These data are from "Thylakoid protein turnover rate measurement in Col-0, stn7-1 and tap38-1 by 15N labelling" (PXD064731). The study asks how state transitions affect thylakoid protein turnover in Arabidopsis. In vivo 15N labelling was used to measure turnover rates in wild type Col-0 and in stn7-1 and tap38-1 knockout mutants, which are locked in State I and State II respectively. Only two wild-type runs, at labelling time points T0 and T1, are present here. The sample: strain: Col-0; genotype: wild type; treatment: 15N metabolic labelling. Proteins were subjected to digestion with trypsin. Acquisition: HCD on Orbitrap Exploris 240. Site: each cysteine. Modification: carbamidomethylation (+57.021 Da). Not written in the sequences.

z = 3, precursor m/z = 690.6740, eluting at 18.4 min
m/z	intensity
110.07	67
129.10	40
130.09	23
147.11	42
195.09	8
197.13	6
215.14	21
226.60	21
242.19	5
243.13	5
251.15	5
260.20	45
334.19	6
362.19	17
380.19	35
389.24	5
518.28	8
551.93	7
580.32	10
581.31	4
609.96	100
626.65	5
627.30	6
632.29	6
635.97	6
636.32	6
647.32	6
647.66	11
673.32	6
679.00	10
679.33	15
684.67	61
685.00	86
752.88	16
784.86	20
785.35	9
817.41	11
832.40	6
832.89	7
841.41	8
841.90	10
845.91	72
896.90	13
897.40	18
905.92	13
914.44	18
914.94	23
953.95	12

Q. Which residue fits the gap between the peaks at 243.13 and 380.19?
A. The step is 137.06; histidine (H) has residue mass 137.06 and matches it.

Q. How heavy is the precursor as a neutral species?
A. It comes to 2069.000 Da, via (m/z − 1.00728) × 3.

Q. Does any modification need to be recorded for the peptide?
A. Negative.

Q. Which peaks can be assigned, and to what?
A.
110.07 → H immonium
129.10 → y(1)-H2O
130.09 → y(1)-NH3
147.11 → y(1)
195.09 → internal HG
215.14 → a(2)
242.19 → y(2)-H2O
243.13 → b(2)
251.15 → internal LH
260.20 → y(2)
362.19 → b(3)-H2O
380.19 → b(3)
389.24 → y(3)
518.28 → y(4)
580.32 → y(9)²⁺
609.96 → y(15)³⁺
647.32 → y(5)
647.66 → y(16)³⁺
684.67 → parent-H2O³⁺
685.00 → parent-NH3³⁺
752.88 → y(12)²⁺
817.41 → y(13)²⁺
845.91 → y(14)²⁺
896.90 → b(15)-H2O²⁺
897.40 → b(15)-NH3²⁺
905.92 → b(15)²⁺
914.44 → y(15)²⁺
914.94 → y(15)²⁺ iso1
953.95 → b(16)-NH3²⁺

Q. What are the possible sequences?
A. ELHGESEEERVKEEEIK
How sure: 0.99